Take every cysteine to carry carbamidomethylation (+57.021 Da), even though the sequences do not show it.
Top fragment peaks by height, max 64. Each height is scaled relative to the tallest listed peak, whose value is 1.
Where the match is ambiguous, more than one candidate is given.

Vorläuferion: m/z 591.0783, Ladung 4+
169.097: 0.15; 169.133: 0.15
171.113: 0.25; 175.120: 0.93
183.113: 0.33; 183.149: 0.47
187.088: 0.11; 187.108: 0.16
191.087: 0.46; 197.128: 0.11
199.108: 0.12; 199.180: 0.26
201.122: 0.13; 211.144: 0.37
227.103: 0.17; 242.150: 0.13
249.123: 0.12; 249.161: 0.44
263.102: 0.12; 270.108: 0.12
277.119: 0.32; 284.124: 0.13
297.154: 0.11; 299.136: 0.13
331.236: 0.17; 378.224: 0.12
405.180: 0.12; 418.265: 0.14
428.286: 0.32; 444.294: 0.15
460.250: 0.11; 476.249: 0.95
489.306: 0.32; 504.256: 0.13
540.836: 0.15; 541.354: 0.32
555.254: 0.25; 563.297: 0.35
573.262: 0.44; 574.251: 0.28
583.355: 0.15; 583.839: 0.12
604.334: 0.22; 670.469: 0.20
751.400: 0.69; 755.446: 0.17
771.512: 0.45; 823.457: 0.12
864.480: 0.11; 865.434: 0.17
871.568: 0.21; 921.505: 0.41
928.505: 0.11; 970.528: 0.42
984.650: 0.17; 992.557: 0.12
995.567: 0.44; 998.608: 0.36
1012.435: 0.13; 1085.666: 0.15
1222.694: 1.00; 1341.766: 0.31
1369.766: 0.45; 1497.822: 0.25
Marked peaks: b13 1222.694, y7 751.400, b14 1369.766, b10 995.567, y9 921.505, b2-NH3 183.113, y5 489.306, a14 1341.766, b16 1497.822, y6 604.334, y3 331.236, y4 418.265, y4-NH3^2 201.122, int. AGL 242.150, y10 992.557, y8 864.480
Peptide: KATRPEVVGGLGGFAGLFDASALK
Confidence: 0.90
Precursor error: -0.5 ppm
Explained intensity: 31%
Backbone bonds with an ion: 10 of 23
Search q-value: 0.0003
Source protein: Phosphoribosylformylglycinamidine cyclo-ligase (purM, A0ABY3Z876)
Taxon: Streptomyces rimosus
Residues the ladder does not order: K1-G10, L11-G13, A22-K24

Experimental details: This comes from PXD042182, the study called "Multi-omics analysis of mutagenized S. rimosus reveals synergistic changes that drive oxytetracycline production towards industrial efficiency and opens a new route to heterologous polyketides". Derived from Streptomyces rimosus subsp. rimosus. Sample details: material: cells. The peptides come from proteins digested with trypsin. Spectrometer: Q Exactive HF. Fragments with a clear isotope pattern were recalculated as singly charged ions.